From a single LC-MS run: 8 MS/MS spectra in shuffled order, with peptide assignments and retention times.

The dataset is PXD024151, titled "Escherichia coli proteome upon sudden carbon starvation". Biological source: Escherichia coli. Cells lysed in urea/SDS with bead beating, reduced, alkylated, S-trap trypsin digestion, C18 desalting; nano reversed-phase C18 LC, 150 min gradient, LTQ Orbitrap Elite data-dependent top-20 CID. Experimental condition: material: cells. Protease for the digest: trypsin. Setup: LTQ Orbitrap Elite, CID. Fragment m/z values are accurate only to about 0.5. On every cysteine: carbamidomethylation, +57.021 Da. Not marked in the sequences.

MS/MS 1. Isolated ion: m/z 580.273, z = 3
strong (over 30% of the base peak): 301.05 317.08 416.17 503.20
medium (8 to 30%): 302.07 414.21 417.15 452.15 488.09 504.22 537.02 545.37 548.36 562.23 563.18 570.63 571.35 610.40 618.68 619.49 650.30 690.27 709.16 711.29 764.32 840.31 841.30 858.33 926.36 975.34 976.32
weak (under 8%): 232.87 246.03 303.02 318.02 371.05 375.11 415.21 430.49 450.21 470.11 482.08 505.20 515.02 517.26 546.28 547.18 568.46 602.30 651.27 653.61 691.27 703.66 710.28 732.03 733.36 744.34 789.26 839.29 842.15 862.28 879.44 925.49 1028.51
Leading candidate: MTHFSQQDNFSVAAR (99%)
What each peak is: 246.03 = y2 | 317.08 = y3 | 416.17 = y4 | 488.09 = b8++ | 503.20 = y5 | 517.26 = b4 | 545.37 = b9++ | 618.68 = b10++ | 650.30 = y6 | 651.27 = y6 isotope | 764.32 = y7 | 862.28 = y8-NH3 | 879.44 = y8 | 975.34 = b8 | 976.32 = b8 isotope
Eluted at 65.9 min

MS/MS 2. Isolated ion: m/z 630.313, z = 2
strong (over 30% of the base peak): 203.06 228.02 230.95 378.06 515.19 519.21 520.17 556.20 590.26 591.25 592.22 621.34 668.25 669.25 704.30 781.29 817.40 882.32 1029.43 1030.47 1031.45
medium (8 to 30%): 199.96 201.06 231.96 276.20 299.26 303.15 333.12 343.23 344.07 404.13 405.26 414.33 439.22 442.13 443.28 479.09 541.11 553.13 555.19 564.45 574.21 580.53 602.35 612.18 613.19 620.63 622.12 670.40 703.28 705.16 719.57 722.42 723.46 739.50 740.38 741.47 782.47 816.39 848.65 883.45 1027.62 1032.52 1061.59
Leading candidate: MVFTLDNYTR (99%)
What each peak is: 203.06 = a2 | 230.95 = b2 | 276.20 = y2 | 378.06 = b3 | 439.22 = y3 | 479.09 = b4 | 515.19 = y8++ | 553.13 = y4 | 574.21 = b5-H2O | 621.34 = prec-H2O++ | 668.25 = y5 | 669.25 = y5 isotope | 781.29 = y6 | 782.47 = y6 isotope | 882.32 = y7 | 883.45 = y7 isotope | 1029.43 = y8 | 1030.47 = y8 isotope
Eluted at 104.1 min

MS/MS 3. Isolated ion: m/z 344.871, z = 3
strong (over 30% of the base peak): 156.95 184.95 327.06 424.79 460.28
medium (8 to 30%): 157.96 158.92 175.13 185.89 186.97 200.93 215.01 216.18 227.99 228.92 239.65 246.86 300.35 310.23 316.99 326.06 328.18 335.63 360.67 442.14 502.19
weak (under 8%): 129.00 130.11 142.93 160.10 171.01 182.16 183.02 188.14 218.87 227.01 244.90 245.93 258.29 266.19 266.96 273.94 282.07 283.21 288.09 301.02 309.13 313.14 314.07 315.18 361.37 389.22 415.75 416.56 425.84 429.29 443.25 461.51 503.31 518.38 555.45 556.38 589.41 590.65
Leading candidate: LAQLEFRR (99%)
What each peak is: 175.13 = y1 | 184.95 = b2 | 239.65 = y3++ | 360.67 = y5++ | 424.79 = y6++ | 460.28 = y7++ or y3-H2O | 555.45 = b5
Eluted at 56.5 min

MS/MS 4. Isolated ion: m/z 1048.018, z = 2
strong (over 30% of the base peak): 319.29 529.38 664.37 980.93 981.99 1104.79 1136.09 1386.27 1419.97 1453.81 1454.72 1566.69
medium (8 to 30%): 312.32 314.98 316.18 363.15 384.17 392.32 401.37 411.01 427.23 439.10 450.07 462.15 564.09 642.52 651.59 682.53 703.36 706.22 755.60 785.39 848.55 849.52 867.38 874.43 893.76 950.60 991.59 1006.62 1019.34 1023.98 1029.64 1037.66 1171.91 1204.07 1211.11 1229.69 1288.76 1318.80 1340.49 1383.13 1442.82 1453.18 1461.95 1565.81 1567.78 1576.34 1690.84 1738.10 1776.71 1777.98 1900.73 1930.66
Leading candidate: (-17.03)-QCEYAAADVWYLLPITAK (99%)
What each peak is: 319.29 = y3 | 384.17 = b3-NH3 | 529.38 = y5 | 642.52 = y6 | 706.22 = b6 | 755.60 = y7 | 874.43 = b8-H2O | 991.59 = b9 | 1104.79 = y9 | 1318.80 = y11 | 1340.49 = b11 | 1442.82 = y13-H2O | 1453.81 = b12 | 1454.72 = b12 isotope | 1566.69 = b13 | 1567.78 = b13 isotope
Eluted at 152.9 min

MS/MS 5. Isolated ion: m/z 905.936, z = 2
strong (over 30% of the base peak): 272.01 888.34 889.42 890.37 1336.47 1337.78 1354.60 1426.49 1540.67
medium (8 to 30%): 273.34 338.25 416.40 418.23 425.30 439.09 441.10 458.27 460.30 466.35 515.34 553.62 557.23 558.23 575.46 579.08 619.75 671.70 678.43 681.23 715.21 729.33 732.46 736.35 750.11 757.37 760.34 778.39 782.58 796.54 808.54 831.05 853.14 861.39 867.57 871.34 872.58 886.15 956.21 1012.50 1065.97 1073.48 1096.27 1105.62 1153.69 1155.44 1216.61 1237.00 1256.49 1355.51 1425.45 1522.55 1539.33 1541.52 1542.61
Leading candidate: (-17.03)-QAELQQTNDAATVADPR (99%)
What each peak is: 272.01 = y2 | 425.30 = b4 | 441.10 = y4-NH3 | 458.27 = y4 or y9++ | 515.34 = y10++ | 557.23 = y5 | 558.23 = y5 isotope | 681.23 = b6 | 729.33 = y7 | 1336.47 = b13-NH3 | 1522.55 = b15-NH3
Eluted at 72.7 min

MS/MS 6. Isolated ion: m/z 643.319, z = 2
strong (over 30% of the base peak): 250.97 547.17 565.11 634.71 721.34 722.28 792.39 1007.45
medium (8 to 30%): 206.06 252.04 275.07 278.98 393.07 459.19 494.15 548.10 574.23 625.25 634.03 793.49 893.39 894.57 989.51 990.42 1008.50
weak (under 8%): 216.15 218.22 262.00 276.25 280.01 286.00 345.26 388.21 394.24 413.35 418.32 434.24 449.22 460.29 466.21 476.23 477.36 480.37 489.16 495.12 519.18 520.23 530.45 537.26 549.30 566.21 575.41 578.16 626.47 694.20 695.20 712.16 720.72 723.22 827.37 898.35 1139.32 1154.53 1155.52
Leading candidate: MFNTAFDALGAK (99%)
What each peak is: 250.97 = a2 | 275.07 = y3 | 278.98 = b2 | 388.21 = y4 | 393.07 = b3 | 394.24 = b3 isotope | 459.19 = y5 | 460.29 = y5 isotope | 466.21 = a4 | 476.23 = b4-H2O | 494.15 = b4 | 495.12 = b4 isotope | 537.26 = a5 | 547.17 = b5-H2O | 565.11 = b5 | 566.21 = b5 isotope | 574.23 = y6 | 575.41 = y6 isotope | 634.71 = prec-H2O++ | 694.20 = b6-H2O | 712.16 = b6 | 721.34 = y7 | 722.28 = y7 isotope | 792.39 = y8 | 793.49 = y8 isotope | 827.37 = b7 | 893.39 = y9 | 894.57 = y9 isotope | 898.35 = b8 | 989.51 = y10-H2O | 1007.45 = y10 | 1008.50 = y10 isotope | 1139.32 = b11 | 1154.53 = y11 | 1155.52 = y11 isotope
Eluted at 109.2 min

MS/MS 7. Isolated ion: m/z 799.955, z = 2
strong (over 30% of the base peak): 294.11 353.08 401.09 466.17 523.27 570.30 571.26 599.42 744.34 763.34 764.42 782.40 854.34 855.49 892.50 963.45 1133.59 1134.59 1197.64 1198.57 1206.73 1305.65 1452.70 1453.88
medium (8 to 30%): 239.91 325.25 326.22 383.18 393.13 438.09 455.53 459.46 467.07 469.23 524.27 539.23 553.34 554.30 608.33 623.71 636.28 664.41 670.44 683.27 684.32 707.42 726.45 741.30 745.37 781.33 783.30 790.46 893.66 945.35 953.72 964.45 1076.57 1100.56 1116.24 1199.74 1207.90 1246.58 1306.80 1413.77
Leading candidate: (-17.03)-QQIIGLAEVRDVFK (99%)
What each peak is: 239.91 = b2 | 294.11 = y2 | 325.25 = a3 | 353.08 = b3 | 393.13 = y3 | 466.17 = b4 | 467.07 = b4 isotope | 523.27 = b5 | 524.27 = b5 isotope | 539.23 = y9++ | 608.33 = a6 | 623.71 = y11++ | 636.28 = b6 | 664.41 = y5 | 707.42 = b7 | 744.34 = y13++ | 763.34 = y6 | 764.42 = y6 isotope | 892.50 = y7 | 893.66 = y7 isotope | 963.45 = y8 | 964.45 = y8 isotope | 1076.57 = y9 | 1133.59 = y10 | 1134.59 = y10 isotope | 1246.58 = y11 | 1305.65 = b12 | 1306.80 = b12 isotope | 1452.70 = b13 | 1453.88 = b13 isotope
Eluted at 140.6 min

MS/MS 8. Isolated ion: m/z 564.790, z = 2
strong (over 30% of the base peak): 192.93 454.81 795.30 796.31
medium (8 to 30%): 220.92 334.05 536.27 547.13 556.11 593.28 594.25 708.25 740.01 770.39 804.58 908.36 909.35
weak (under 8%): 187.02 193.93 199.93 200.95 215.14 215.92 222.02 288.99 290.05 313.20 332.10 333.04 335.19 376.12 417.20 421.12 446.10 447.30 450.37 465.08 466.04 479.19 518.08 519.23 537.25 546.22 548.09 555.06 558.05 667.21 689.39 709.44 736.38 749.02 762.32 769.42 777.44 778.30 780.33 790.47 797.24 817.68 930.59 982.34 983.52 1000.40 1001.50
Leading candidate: GYISDNFGKK (99%)
What each peak is: 192.93 = a2 | 220.92 = b2 | 332.10 = y3 | 334.05 = b3 | 421.12 = b4 | 454.81 = y8++ | 479.19 = y4 | 518.08 = b5-H2O | 519.23 = b5-H2O isotope | 536.27 = y9++ or b5 | 593.28 = y5 | 594.25 = y5 isotope | 708.25 = y6 | 709.44 = y6 isotope | 778.30 = y7-NH3 | 795.30 = y7 | 796.31 = y7 isotope | 797.24 = b7 | 908.36 = y8 | 909.35 = y8 isotope | 982.34 = b9
Eluted at 49.8 min